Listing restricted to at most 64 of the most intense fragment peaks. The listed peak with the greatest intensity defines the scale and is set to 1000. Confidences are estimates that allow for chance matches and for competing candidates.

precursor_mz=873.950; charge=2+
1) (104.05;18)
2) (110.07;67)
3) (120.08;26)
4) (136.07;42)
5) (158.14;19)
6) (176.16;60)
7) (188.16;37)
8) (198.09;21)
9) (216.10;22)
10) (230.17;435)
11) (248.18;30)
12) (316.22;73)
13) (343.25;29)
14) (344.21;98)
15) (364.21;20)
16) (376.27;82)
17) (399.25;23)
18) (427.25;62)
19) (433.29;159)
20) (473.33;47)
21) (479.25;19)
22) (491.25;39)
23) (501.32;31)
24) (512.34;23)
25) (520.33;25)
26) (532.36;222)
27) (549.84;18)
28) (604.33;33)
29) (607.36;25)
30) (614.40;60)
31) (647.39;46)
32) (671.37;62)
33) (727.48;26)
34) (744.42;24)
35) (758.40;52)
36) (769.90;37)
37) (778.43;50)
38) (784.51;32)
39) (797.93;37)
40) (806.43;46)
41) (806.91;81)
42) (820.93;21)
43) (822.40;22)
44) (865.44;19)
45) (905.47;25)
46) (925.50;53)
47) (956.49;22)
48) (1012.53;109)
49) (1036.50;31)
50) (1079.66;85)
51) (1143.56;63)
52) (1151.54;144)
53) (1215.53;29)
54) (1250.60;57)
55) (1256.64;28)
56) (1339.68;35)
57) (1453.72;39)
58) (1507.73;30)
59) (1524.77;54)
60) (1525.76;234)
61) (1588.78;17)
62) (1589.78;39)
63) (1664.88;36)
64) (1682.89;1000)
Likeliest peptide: (+229.16)-NM(+15.99)LMSFMDVGK(+229.16)
Confidence: 99%
Next best: none close
Mods: a TMT 6/10/11-plex tag on the N-terminus, oxidation on M2 and a TMT 6/10/11-plex tag on K11
Theoretical neutral mass: 1745.8920 Da
Intensity explained: 46%
Bond coverage: 10 of 10
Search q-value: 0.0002
Stretches of unproven order: none
Annotated peaks: 230.17 is tag ion, 532.36 is y3, 433.29 is y2, 1151.54 is b8-64, 1012.53 is y7, 344.21 is b1, 376.27 is y1, 316.22 is a1, 1143.56 is y8, 671.37 is b4-64, 427.25 is b2-64, 1250.60 is b9-64, 925.50 is y6, 758.40 is b5-64, 778.43 is y5, 647.39 is y4, 491.25 is b2, 1339.68 is y10-64, 604.33 is b3, 1036.50 is b7-64, 1215.53 is b8, 1256.64 is y9, 120.08 is imm(F), 905.47 is b6-64, 822.40 is b5, 865.44 is precursor-17^2, 104.05 is imm(M)

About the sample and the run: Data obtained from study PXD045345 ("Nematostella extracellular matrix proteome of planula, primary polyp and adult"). Sample source (organism): Nematostella vectensis. Recorded for this sample: material: decellularized mesoglea (extracellular matrix). The digest was prepared with trypsin. The measurements were made on Q Exactive.